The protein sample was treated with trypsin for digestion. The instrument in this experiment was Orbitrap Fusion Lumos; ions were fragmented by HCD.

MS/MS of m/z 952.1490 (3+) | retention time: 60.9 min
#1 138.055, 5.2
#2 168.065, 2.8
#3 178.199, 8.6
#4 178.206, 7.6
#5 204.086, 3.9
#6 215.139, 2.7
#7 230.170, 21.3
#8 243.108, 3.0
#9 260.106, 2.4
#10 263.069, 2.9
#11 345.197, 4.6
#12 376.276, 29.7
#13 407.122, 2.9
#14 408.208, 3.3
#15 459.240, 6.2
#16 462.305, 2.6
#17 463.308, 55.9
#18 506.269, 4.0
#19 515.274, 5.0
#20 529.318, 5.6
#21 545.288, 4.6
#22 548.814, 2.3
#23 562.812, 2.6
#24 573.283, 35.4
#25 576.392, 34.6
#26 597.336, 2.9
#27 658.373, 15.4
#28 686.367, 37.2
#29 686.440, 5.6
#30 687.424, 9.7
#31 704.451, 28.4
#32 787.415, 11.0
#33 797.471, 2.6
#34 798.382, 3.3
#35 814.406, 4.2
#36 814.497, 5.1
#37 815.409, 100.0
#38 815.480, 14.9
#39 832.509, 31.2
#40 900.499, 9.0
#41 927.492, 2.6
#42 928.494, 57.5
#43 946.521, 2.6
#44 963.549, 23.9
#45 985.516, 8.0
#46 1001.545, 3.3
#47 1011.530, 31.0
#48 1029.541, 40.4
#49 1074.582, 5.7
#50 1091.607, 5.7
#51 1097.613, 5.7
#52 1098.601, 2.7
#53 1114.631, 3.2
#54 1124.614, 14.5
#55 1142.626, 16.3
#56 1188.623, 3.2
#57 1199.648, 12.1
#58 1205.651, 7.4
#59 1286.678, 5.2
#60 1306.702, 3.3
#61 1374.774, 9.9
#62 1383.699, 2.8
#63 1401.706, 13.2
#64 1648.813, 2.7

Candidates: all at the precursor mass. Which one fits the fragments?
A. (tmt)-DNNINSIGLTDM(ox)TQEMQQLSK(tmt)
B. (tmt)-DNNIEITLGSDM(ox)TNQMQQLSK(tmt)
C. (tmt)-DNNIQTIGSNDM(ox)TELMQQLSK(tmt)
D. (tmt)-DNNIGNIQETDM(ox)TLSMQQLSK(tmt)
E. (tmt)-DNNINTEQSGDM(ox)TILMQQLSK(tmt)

Candidate B. A count of matched b and y ions gives 10 for A, 20 for B, 13 for C, 11 for D and 10 for E.

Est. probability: 99%
Peak annotations:
| m/z | ion |
|---|---|
| 815.41 | b5 |
| 928.49 | b6 |
| 463.31 | y2 |
| 1029.54 | b7 |
| 686.37 | b4 |
| 573.28 | b3 |
| 576.39 | y3 |
| 832.51 | y5 |
| 1011.53 | b7-H2O |
| 376.28 | y1 |
| 704.45 | y4 |
| 963.55 | y6 |
| 230.17 | intact tag |
| 1142.63 | b8 |
| 658.37 | a4 |
| 815.48 | y5-NH3 |
| 1124.61 | b8-H2O |
| 1401.71 | b11 |
| 1199.65 | b9 |
| 787.42 | a5 |
| 687.42 | y4-NH3 |
| 900.50 | a6 |
| 1205.65 | y8 |
| 459.24 | b2 |
| 1091.61 | y7 |
| 1074.58 | y7-NH3 |
| 686.44 | y4-H2O |
| 1286.68 | b10 |
| 814.50 | y5-H2O |
| 545.29 | a3 |
| 345.20 | b1 |
| 1306.70 | y9 |
| 1001.55 | a7 |
| 798.38 | b5-NH3 |
| 1188.62 | y8-NH3 |
| 1114.63 | a8 |
| 243.11 | NQ internal |
| 407.12 | GSDM(ox) internal |
| 263.07 | DM(ox) internal |
| 1383.70 | b11-H2O |
| 215.14 | IT internal |
| 1648.81 | y13-CH4SO |
| 946.52 | y6-NH3 |
| 260.11 | QM internal |